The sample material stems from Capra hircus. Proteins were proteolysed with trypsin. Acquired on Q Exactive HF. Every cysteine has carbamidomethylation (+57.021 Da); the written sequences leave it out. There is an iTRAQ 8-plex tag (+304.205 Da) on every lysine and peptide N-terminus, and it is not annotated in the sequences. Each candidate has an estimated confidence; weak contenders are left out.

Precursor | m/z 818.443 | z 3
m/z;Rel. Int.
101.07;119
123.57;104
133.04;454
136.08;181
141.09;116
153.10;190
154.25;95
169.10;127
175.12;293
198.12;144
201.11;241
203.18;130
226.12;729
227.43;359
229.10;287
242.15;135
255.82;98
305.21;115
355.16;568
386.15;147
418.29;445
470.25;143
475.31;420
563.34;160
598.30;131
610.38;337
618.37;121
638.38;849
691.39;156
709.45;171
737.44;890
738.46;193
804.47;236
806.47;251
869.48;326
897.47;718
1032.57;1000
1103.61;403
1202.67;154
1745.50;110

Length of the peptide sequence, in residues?
A total of 18 residues.

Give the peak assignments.
175.12 y1 +R, 563.34 y4 +QFI, 691.39 y5 +Q, 804.47 y6 +L, 1032.57 y8 +PM, 1103.61 y9 +A, 1202.67 y10 +V, 418.29 b1 +L, 475.31 b2 +G, 638.38 b3 +Y, 737.44 b4 +V, 897.47 b5 +C, 610.38 a3, 709.45 a4, 869.48 a5, 169.10 internal-AP, 198.12 internal-PQ-CO, 201.11 internal-PM-CO, 226.12 internal-PQ, 229.10 internal-PM, 242.15 internal-LQ, 355.16 internal-PQE, 386.15 internal-CPQ, 598.30 internal-PMLQQ, 101.07 imm Q, 133.04 imm C(cam), 136.08 imm Y

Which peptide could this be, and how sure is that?
1) LGYVCPQEVAPMLQQFIR [90%]